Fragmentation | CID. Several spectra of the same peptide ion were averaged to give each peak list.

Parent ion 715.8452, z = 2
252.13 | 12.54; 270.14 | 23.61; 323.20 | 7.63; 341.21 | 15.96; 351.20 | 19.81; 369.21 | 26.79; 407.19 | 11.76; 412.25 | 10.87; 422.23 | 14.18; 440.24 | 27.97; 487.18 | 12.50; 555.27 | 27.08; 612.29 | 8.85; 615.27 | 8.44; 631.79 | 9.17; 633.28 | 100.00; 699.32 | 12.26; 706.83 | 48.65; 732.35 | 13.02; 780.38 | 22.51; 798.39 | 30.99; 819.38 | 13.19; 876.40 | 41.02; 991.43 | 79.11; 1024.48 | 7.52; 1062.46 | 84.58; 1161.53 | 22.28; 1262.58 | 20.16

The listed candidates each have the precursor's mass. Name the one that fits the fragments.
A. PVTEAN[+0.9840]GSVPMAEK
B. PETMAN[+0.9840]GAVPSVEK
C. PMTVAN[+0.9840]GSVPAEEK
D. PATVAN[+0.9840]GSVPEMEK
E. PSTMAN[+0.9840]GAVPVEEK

D
The number of matched b and y ions is 0 for A, 0 for B, 1 for C, 18 for D and 0 for E.

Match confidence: 0.99
Peak annotations:
- 252.13: b3-H2O
- 270.14: b3
- 341.21: a4
- 351.20: b4-H2O
- 369.21: b4
- 407.19: y3
- 412.25: a5
- 422.23: b5-H2O
- 440.24: b5
- 487.18: int(PEME)
- 555.27: b6
- 612.29: b7
- 615.27: y5-H2O
- 631.79: y12^2+
- 633.28: y5
- 699.32: b8
- 706.83: precursor-H2O^2+
- 732.35: y6
- 780.38: b9-H2O
- 798.39: b9
- 819.38: y7
- 876.40: y8
- 991.43: y9
- 1024.48: b11
- 1062.46: y10
- 1161.53: y11
- 1262.58: y12